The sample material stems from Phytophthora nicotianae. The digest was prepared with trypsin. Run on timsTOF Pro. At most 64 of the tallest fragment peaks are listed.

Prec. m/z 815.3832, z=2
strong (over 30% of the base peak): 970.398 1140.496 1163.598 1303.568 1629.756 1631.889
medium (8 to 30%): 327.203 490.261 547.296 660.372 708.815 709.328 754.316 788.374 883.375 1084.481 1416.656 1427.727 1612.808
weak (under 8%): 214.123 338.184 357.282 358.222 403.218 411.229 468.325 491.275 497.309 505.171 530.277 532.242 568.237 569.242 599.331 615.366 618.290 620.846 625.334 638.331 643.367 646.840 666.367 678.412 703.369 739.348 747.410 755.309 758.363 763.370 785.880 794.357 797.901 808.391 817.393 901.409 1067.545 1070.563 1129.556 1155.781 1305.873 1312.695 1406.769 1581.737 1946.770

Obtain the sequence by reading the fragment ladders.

Charge 2+ and m/z 815.3832 put the neutral mass of the precursor at 1628.752 Da.

y ladder as read from the C-terminus, with water plus a proton (19.018) as the base:
y2 338.184: +319.166 = a gap that fits R + Y (order open)
y4 568.237: +230.053 = a mass that would fit D + D
y5 754.316: +186.079 = W
y6 883.375: +129.059 = E
y7 970.398: +87.023 = S
y9 1140.496: +170.098 = a gap that fits A + V, or G + L/I (order open)
y10 1303.568: +163.072 = Y
y11 1416.656: +113.088 = L/I
Going from the last y ion to the whole peptide (MH+): 213.10 = a gap that fits G + R, or N + V (order open)

The b series is read from the N-terminus and starts from a proton (1.007):
b? 327.203: +326.196 = an unread stretch
b? 490.261: +163.058 = Y
b? 547.296: +57.035 = G
b? 660.372: +113.076 = L/I
b? 747.410: +87.038 = S

What the steps support is <gap 213.10>LYGLSEW<gap 230.053><gap 319.166>; they leave the rest open. Any L could be I.

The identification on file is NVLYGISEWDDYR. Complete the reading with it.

NV weighs 213.111, for the gap of 213.10.
DD weighs 230.054, for the gap of 230.053.
YR weighs 319.164, for the gap of 319.166.
Calculated mass 1628.747 Da; observed 1628.752 Da.

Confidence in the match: 0.99
Matched peaks: 327.203 b3; 338.184 y2; 490.261 b4; 547.296 b5; 568.237 y4; 660.372 b6; 708.815 y11^2; 747.410 b7; 754.316 y5; 758.363 y12^2; 883.375 y6; 970.398 y7; 1140.496 y9; 1303.568 y10; 1416.656 y11; 1629.756 precursor